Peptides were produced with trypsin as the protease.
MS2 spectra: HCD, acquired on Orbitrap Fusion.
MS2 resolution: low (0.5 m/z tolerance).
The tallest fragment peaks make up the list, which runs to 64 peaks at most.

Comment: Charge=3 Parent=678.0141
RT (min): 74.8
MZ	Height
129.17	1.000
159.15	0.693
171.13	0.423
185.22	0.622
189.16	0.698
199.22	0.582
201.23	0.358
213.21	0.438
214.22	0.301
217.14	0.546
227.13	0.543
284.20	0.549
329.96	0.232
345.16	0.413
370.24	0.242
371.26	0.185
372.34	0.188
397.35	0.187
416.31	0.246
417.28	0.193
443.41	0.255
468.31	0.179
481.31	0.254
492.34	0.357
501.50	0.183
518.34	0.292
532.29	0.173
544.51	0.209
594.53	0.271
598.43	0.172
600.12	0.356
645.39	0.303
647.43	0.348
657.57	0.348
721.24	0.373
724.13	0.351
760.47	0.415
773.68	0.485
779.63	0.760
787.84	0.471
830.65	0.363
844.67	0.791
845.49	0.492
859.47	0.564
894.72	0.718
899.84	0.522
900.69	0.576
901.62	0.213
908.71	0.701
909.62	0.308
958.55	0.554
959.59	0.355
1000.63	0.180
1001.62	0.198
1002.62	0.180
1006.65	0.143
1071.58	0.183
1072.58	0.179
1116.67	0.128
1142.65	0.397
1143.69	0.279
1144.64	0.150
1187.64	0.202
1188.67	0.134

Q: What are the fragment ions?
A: y4 = 518.34 | y5 +E = 647.43 | y6 +L = 760.47 | y8 +KI = 1001.62 | y8++ = 501.50 | y9 +D = 1116.67 | y10 +A = 1187.64 | y10++ = 594.53 | y12++ +QM = 724.13 | y13++ +Q = 787.84 | y14++ +I = 844.67 | y15++ +Q = 908.71 | b2 +SE = 217.14 | b3 +Q = 345.16 | y1-H2O = 129.17 | a2 = 189.16 | y10 isotope = 1188.67

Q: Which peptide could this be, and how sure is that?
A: SEQIQQMADKILELEEK 99%

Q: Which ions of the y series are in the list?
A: y4, y5, y6, y8, y9, y10, y12, y13, y14 and y15.

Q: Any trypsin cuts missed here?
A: Missed cleavages: 1; C-terminal to K10.

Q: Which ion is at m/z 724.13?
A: The signal at m/z 724.13 is annotated y12++: the last 12 residues (QMADKILELEEK), charge 2+.